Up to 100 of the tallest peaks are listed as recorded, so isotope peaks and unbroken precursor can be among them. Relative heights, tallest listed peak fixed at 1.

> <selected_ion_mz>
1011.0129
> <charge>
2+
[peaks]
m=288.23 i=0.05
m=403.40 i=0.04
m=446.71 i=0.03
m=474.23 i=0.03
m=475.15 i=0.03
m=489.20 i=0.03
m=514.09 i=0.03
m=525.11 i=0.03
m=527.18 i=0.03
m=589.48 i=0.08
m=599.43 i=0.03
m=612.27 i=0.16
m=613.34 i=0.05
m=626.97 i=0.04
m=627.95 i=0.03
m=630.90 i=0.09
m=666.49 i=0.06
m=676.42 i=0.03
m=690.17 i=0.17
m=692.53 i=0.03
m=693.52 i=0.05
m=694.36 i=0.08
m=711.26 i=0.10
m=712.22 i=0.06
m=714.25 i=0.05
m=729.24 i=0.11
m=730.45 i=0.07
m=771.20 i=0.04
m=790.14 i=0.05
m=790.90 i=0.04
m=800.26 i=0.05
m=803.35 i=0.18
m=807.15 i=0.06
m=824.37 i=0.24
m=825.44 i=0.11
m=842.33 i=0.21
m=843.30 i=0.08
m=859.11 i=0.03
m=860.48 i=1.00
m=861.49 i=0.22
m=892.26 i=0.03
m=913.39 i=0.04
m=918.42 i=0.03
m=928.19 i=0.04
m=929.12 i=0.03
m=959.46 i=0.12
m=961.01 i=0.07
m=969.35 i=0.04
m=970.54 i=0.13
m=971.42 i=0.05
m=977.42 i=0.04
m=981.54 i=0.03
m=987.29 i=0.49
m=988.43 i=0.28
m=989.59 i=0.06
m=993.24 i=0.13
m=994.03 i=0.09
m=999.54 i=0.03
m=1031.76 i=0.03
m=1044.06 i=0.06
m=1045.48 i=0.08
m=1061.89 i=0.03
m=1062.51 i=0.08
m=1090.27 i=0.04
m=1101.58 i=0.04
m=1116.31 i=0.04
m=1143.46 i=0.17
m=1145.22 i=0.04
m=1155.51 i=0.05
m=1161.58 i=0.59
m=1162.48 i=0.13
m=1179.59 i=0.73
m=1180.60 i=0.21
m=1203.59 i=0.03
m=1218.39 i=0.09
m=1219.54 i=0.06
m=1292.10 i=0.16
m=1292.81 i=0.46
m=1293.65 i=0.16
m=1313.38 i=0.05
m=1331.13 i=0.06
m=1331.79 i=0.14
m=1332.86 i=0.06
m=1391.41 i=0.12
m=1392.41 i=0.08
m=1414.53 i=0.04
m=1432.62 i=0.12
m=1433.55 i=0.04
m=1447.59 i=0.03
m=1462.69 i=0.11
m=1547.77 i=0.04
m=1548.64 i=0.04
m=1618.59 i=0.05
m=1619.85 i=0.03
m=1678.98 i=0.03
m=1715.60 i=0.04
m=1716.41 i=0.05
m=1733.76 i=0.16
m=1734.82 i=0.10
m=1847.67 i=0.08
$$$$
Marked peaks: 288.23 -> y2, 474.23 -> y4, 589.48 -> y5, 690.17 -> y6, 803.35 -> y7, 860.48 -> y8, 959.46 -> y9, 1179.59 -> y11, 1292.81 -> y12, 1391.41 -> y13, 1462.69 -> y14, 729.24 -> b8, 842.33 -> b9, 1062.51 -> b11, 1161.58 -> b12, 1218.39 -> b13, 1331.79 -> b14, 1432.62 -> b15, 1547.77 -> b16, 1618.59 -> b17, 1733.76 -> b18, 999.54 -> y10-NH3, 612.27 -> b7-H2O, 711.26 -> b8-H2O, 824.37 -> b9-H2O, 987.29 -> b10-H2O, 1045.48 -> b11-NH3, 1143.46 -> b12-H2O, 1414.53 -> b15-H2O, 977.42 -> a10, 861.49 -> y8 isotope, 1162.48 -> b12 isotope, 1180.60 -> y11 isotope, 1219.54 -> b13 isotope, 1293.65 -> y12 isotope, 1332.86 -> b14 isotope, 1392.41 -> y13 isotope, 1433.55 -> b15 isotope, 1548.64 -> b16 isotope, 1734.82 -> b18 isotope
Assignment: SQGASQAVLYGVGLTDADLR
Conf.: 0.99
Mods: none; Formula: C86H141N25O31; Calculated mass: 2020.0225 Da; Bond coverage: 12 of 19; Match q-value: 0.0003; From protein: dihydroxy-acid dehydratase (Os08g0559600, A3BVR4); Measured neutral mass: 2020.011 Da

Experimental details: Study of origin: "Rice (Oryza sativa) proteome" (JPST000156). The biological source of the sample is Oryza sativa. Experimental condition: material: undifferentiated cultured cells; extract: tryptic digest; fraction: IEF fraction 1. The digesting enzyme was trypsin. Which instrument? LTQ Orbitrap. The fragment scans are low resolution (about ±0.5 m/z).